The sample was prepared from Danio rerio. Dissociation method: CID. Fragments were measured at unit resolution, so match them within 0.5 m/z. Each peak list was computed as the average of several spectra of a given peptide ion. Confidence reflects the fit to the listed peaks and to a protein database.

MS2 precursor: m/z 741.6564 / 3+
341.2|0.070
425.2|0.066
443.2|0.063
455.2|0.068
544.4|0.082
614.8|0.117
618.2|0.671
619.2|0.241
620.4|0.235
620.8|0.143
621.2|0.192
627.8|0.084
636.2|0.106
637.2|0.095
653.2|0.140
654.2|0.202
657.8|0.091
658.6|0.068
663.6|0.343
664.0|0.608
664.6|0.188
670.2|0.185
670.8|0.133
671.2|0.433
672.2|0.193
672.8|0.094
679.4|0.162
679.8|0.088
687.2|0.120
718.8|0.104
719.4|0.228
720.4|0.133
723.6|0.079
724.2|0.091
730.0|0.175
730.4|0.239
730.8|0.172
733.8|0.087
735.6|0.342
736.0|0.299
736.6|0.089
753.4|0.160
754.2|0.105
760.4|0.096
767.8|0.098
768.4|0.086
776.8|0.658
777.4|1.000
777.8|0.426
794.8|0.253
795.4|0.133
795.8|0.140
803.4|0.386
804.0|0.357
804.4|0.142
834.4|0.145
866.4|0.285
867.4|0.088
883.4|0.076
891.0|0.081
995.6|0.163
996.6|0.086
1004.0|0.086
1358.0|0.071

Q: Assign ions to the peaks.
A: y5 at 618.2; y13 2+ at 776.8; b6 or y11 2+ at 671.2; b14 2+ at 803.4; parent-H2O 3+ at 735.6; y7 at 866.4; y5 isotope at 619.2; y6 at 719.4; b6-NH3 at 654.2; y8 or y17-NH3 2+ at 995.6; b12 2+ at 679.4; b6-H2O at 653.2; y6 isotope at 720.4; b11 2+ at 614.8; y7 isotope at 867.4; y17 2+ at 1004.0; b7 at 768.4; y15 2+ at 891.0; b8 at 883.4; b4-H2O at 425.2; b4 at 443.2

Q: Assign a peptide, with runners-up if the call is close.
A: DTPENNPDTPFEFTPENMK
Confidence: 99%
Competing matches: none close

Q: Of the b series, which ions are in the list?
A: b4, b7, b8, b11, b12 and b14.

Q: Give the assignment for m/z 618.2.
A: m/z 618.2 corresponds to y5, i.e. the last 5 residues (PENMK), charge 1+.

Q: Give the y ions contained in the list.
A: y5, y6, y7, y13, y15 and y17.